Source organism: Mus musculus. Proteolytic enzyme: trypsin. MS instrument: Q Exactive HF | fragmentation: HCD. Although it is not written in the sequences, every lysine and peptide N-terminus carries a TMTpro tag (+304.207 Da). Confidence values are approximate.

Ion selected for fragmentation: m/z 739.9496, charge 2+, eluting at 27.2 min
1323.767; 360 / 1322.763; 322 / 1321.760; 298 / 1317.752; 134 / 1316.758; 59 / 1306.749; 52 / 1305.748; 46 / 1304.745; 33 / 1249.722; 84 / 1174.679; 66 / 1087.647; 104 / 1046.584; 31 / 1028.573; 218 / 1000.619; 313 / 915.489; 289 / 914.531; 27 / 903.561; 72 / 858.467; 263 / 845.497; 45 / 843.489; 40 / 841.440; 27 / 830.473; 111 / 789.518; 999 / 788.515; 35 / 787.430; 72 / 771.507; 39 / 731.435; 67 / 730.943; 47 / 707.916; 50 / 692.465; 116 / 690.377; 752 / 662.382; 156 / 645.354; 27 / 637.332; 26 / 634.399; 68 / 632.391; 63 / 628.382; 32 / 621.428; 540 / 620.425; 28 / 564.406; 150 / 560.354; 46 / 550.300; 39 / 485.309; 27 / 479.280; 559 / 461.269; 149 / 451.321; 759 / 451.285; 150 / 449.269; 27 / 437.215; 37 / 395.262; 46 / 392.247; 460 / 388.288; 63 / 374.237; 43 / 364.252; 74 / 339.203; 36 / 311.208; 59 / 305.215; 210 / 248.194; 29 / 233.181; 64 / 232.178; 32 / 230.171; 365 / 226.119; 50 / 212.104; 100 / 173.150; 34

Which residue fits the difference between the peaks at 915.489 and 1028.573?
The observed gap, 113.084, agrees with the residue mass of leucine or isoleucine (L/I), 113.084.

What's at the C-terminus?
Lysine, K.

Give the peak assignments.
451.321 = y1, 564.406 = y2, 621.428 = y3, 692.465 = y4, 789.518 = y5, 395.262 = y5²⁺, 903.561 = y6, 1000.619 = y7, 1087.647 = y8, 392.247 = b1, 479.280 = b2, 690.377 = b4, 787.430 = b5, 858.467 = b6, 915.489 = b7, 1028.573 = b8, 461.269 = b2-H2O, 841.440 = b6-NH3, 364.252 = a1, 451.285 = a2, 662.382 = a4, 830.473 = a6, 730.943 = parent-H2O²⁺, 731.435 = parent-NH3²⁺, 212.104 = int. PN, 226.119 = int. PAG, 339.203 = int. PAGI, 437.215 = int. PNPAG, 550.300 = int. PNPAGI, 305.215 = whole tag

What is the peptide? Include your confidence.
- SSPNPAGIK, probability 0.99

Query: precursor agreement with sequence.
Calculated m/z: 739.9448; error: +6.5 ppm.

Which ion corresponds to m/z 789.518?
You are looking at y5 at m/z 789.518, which corresponds to the last 5 residues (PAGIK), charge 1+.

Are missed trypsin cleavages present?
There are none.